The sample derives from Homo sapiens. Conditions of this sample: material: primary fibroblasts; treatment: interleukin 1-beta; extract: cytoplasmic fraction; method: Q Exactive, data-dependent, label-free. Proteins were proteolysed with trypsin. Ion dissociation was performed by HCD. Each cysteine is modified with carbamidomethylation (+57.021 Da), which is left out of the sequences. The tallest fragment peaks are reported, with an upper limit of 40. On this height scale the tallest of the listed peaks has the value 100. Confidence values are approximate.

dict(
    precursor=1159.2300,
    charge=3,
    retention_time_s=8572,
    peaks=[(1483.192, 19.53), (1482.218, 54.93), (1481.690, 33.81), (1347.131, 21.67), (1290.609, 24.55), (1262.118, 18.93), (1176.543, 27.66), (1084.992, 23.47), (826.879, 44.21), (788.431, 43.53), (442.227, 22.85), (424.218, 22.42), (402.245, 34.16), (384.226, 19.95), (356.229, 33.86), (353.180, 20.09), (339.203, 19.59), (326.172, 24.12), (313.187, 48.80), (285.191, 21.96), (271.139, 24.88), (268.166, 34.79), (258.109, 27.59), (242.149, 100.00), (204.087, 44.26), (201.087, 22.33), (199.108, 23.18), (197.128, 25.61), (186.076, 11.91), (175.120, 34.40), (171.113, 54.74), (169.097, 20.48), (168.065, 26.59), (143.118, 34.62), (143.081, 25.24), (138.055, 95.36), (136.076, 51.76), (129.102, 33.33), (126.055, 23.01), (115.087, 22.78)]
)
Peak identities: 175.12 y1; 402.25 y3; 826.88 y16^2; 1176.54 y23^2; 1347.13 y27^2; 1481.69 y30^2; 171.11 b2; 242.15 b3; 313.19 b4; 384.23 b5; 143.12 a2; 285.19 a4; 356.23 a5; 271.14 internal-GAAA; 136.08 Y immonium
Candidate sequences:
- GLAAAEPTANGGLALASIEDQGAAAGGYCGSRDQVR via the M+1 peak (90%)
PTMs: only the fixed ones
Elemental formula: C143H232N46O53S
Calculated monoisotopic mass: 3473.6594 Da
Intensity explained: 45%
Backbone bonds with an ion: 10 of 35
From protein: Neutral amino acid transporter B(0) (SLC1A5, Q15758)
Species: Homo sapiens
Order not fixed by the main ion series: G1-L2, P7-A9, N10-L13, A14-D20, Q21-D33, Q34-V35